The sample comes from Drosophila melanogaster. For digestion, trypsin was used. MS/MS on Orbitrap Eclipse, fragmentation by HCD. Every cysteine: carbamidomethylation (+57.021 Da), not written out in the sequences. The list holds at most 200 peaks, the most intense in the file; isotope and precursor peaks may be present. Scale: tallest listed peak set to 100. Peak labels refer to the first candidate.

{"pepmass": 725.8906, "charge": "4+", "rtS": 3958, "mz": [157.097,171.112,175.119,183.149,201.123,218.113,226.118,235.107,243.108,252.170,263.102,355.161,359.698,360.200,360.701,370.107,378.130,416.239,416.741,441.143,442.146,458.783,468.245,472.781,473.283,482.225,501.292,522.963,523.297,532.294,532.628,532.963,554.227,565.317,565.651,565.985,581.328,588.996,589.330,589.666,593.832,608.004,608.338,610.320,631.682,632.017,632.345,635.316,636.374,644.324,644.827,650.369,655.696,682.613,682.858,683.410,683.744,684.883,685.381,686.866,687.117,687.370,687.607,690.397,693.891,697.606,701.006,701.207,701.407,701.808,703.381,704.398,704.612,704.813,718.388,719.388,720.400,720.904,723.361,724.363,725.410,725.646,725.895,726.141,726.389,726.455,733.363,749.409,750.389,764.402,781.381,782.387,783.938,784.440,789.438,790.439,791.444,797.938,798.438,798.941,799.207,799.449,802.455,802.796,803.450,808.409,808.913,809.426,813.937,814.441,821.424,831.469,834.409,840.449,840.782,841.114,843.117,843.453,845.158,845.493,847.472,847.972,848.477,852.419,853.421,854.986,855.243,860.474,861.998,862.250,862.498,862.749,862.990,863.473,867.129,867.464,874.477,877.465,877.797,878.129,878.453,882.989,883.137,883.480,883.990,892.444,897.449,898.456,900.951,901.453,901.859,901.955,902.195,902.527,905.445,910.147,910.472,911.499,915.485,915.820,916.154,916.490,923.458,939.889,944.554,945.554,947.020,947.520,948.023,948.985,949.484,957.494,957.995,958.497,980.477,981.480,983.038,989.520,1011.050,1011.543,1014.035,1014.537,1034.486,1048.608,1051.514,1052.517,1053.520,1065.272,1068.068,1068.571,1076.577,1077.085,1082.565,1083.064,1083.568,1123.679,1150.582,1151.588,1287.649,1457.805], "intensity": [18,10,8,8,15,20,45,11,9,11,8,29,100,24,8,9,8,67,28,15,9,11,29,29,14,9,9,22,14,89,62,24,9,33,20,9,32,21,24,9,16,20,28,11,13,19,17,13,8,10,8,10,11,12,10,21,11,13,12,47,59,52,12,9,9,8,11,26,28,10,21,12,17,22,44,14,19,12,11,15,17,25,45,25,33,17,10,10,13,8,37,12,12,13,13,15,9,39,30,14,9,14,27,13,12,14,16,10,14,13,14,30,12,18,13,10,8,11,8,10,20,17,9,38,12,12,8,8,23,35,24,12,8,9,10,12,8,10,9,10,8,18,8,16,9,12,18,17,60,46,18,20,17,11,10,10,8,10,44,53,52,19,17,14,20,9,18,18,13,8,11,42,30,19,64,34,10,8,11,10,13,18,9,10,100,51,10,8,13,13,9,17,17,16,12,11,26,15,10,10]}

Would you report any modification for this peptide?
No, nothing to report.

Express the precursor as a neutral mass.
2899.533 Da, the result of (m/z minus 1.00728) times 4.

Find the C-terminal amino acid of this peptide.
Q = glutamine.

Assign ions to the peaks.
157.097 b2+, 218.113 y2+, 243.108 int(GQG), 355.161 int(PQE), 468.245 int(PQEI), 482.225 y4+, 581.328 int(PQEII), 610.320 y5+, 635.316 y13-H2O++, 644.324 y13++, 644.827 y13++ isotope, 686.866 y27++++, 687.117 y27++++ isotope, 687.370 y27++++ 2nd isotope, 718.388 int(PQEIIH), 719.388 int(PQEIIH) isotope, 723.361 y15++, 781.381 y7+, 782.387 y7+ isotope, 808.409 y17++, 808.913 y17++ isotope, 834.409 y8-H2O+, 840.449 y25+++, 840.782 y25+++ isotope, 841.114 y25+++ 2nd isotope, 852.419 y8+, 853.421 y8+ isotope, 874.477 b8+, 883.137 y26+++, 892.444 y19-NH3++, 900.951 y19++, 901.453 y19++ isotope, 901.955 y19++ 2nd isotope, 905.445 y9-H2O+, 915.485 y27+++, 915.820 y27+++ isotope, 916.154 y27+++ 2nd isotope, 916.490 y27+++ 3rd isotope, 923.458 y9+, 948.985 y20-NH3++, 949.484 y20-NH3++ isotope, 957.494 y20++, 957.995 y20++ isotope, 958.497 y20++ 2nd isotope, 980.477 y10+, 981.480 y10+ isotope, 1014.035 y21++, 1014.537 y21++ isotope, 1034.486 y11-NH3+, 1051.514 y11+, 1052.517 y11+ isotope, 1053.520 y11+ 2nd isotope, 1082.565 y22++, 1083.064 y22++ isotope, 1083.568 y22++ 2nd isotope, 1150.582 y12+, 1151.588 y12+ isotope, 1287.649 y13+

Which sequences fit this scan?
GVPQEIIHLIGQGISAHVAGAAGNKYTAQ, probability 0.99